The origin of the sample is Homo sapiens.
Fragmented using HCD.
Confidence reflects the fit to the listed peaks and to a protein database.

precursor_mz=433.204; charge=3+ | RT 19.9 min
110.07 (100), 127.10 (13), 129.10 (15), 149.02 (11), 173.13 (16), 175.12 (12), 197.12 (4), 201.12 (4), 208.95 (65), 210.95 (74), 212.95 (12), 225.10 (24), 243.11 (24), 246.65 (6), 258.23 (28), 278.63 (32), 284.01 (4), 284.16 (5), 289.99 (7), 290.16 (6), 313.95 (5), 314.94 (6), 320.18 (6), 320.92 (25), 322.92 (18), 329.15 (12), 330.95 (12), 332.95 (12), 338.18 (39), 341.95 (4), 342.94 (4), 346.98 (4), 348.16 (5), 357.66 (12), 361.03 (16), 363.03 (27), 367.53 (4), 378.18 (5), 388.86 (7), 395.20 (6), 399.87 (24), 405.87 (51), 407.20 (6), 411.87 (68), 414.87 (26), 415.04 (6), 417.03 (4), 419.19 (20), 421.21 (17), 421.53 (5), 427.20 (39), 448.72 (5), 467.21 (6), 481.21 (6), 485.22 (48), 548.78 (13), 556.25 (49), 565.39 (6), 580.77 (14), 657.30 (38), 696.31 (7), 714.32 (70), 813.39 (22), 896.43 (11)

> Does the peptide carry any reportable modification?
Yes. Reportable: oxidation on M4.

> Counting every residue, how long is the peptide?
Length: 11 residues.

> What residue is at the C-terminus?
Aspartate (D)

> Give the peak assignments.
419.19 [y3] | 556.25 [y4] | 278.63 [y4^2+] | 657.30 [y5] | 329.15 [y5^2+] | 714.32 [y6] | 357.66 [y6^2+] | 813.39 [y7] | 407.20 [y7^2+] | 580.77 [y10^2+] | 225.10 [b2] | 338.18 [b3] | 485.22 [b4] | 243.11 [b4^2+] | 696.31 [y6-H2O] | 896.43 [y8-CH4SO] | 548.78 [y10-CH4SO^2+] | 320.18 [b3-H2O] | 467.21 [b4-H2O] | 411.87 [parent-CH4SO^3+] | 427.20 [parent-H2O^3+] | 173.13 [internal-SL-CO] | 201.12 [internal-SL] | 348.16 [internal-SLM[Oxidation]] | 110.07 [Imm-H]

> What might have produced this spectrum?
HSLM[Oxidation]VGTHRED
How sure: 99%
Alternative assignments: none found